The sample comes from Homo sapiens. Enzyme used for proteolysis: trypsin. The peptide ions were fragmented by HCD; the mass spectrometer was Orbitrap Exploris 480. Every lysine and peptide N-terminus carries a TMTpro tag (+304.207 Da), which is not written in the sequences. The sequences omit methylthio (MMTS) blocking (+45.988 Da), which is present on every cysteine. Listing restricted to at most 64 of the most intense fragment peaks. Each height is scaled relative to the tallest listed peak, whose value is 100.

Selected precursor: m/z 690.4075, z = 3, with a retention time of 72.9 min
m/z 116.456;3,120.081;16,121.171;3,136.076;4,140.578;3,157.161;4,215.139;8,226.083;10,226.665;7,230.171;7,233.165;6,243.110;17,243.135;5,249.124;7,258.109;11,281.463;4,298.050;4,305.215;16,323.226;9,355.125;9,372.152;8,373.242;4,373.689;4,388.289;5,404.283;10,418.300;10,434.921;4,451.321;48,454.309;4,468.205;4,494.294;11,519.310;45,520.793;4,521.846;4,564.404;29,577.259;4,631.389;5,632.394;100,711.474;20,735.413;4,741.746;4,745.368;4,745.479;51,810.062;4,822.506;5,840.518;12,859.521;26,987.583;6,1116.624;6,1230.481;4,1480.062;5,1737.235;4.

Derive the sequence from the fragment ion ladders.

Precursor (3+) at m/z 690.4075: neutral mass 2068.201 Da.

Stepping through the y ions from the C-terminus, beginning from water plus a proton (19.018):
y1 451.321: +432.303 = K(+304.21)
y2 564.404: +113.083 = L/I
y3 711.474: +147.070 = F
y4 840.518: +129.044 = E
Taking the last y ion from MH+ leaves 1228.69 = an unresolved gap

b series (read from the N-terminus; start 1.007, a proton):
b1 404.283: +403.276 = V with the terminal +304.21
b2 519.310: +115.027 = D
b3 632.394: +113.084 = L/I
b4 745.479: +113.085 = L/I
b5 859.521: +114.042 = N
b6 987.583: +128.062 = Q
b7 1116.624: +129.041 = E

Between the cleavages of b 1116.624 and y 840.518, by the precursor mass: 113.07 = L/I

Answer: the peptide is VDLLNQEIEFLK, with calculated mass 2068.207 Da. Caveat: nothing in these steps tells L from I.

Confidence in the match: secure
Explained peaks: 632.394 b3, 745.479 b4, 451.321 y1, 519.310 b2, 564.404 y2, 859.521 b5, 711.474 y3, 243.110 int(NQ), 120.081 Imm-F, 305.215 cleaved tag, 840.518 y4, 258.109 int(QE), 404.283 b1, 215.139 int(EI-CO), 372.152 int(NQE), 987.583 b6, 1116.624 b7, 243.135 int(EI), 822.506 y4-H2O